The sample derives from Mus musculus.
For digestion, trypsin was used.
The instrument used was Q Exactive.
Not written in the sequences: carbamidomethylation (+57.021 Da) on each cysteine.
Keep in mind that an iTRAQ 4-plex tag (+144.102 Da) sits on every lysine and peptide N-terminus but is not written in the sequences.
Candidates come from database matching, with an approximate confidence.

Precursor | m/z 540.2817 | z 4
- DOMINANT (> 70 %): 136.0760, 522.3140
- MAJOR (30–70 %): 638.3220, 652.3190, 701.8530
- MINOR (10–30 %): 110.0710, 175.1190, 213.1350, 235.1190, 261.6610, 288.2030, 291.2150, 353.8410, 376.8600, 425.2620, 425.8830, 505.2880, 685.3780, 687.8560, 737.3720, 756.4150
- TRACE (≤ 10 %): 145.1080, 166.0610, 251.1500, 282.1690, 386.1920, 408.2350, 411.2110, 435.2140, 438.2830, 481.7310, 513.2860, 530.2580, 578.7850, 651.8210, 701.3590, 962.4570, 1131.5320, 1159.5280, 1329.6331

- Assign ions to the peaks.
  110.0710	immonium H
136.0760	immonium Y
145.1080	intact tag
175.1190	y1
213.1350	y3^2
235.1190	int PH
251.1500	int HL
261.6610	y4^2
282.1690	b1
288.2030	y2
353.8410	b7^3
386.1920	b8^3
408.2350	y3-17
411.2110	b2
425.2620	y3
435.2140	b9^3
481.7310	b6^2
505.2880	y4-17
522.3140	y4
530.2580	b7^2
578.7850	b8^2
652.3190	b9^2
685.3780	y5
701.8530	b10^2
737.3720	b11^2
756.4150	y6
962.4570	b6

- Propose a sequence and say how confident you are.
  HEEHERPPFVAYPHLR
Match probability: 0.99

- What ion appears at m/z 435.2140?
  The annotation at m/z 435.2140 is b9^3, which stands for the first 9 residues (HEEHERPPF), charge 3+.

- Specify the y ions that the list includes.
  y1, y2, y3, y4, y5 and y6.

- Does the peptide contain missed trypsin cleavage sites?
  Zero missed sites.